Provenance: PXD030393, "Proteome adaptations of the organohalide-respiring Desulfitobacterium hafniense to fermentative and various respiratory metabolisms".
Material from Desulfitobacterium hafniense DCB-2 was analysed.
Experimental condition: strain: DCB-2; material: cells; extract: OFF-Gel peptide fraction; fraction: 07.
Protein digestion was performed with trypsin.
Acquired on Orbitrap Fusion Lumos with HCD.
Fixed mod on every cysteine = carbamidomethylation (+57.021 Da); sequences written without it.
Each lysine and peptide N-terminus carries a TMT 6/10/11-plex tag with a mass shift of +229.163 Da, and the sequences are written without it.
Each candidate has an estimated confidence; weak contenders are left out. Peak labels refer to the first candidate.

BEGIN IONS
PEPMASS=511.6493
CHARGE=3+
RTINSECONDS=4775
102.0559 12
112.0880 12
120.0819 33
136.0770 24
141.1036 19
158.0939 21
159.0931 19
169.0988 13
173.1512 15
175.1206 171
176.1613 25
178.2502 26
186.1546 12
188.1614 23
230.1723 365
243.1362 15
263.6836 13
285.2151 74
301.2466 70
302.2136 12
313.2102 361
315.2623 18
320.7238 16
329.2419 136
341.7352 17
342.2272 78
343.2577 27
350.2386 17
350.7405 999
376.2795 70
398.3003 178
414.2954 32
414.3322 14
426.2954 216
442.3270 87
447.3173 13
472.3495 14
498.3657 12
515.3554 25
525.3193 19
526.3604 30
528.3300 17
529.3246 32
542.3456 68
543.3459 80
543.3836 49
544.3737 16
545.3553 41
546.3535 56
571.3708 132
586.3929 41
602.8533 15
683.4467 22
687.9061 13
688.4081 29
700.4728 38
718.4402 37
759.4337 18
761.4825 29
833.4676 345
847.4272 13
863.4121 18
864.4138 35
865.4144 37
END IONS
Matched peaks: y1 (175.1206) | y3++ (302.2136) | y4 (700.4728) | y4++ (350.7405) | y8++ (602.8533) | b1 (329.2419) | b2 (442.3270) | b3 (571.3708) | b4 (718.4402) | b5 (833.4676) | y1-NH3 (158.0939) | y2-NH3 (515.3554) | y3-NH3 (586.3929) | y4-NH3 (683.4467) | y4-NH3++ (342.2272) | a1 (301.2466) | a2 (414.3322) | PA-CO internal (141.1036) | PA internal (169.0988) | IE internal (243.1362) | PAK internal (526.3604) | imm E (102.0559) | imm R-NH3 (112.0880) | imm F (120.0819) | whole tag (230.1723)
Top candidate: VIEFDPAKR (confidence 0.99)
Theoretical neutral mass: 1531.9128 Da; Error: +8.6 ppm; Protein match: 4-hydroxy-3-methylbut-2-enyl diphosphate reductase (ispH, B8G2Q3); Location: 435-443; Measured neutral mass: 1531.926 Da; Stretches of unproven order: A7-K8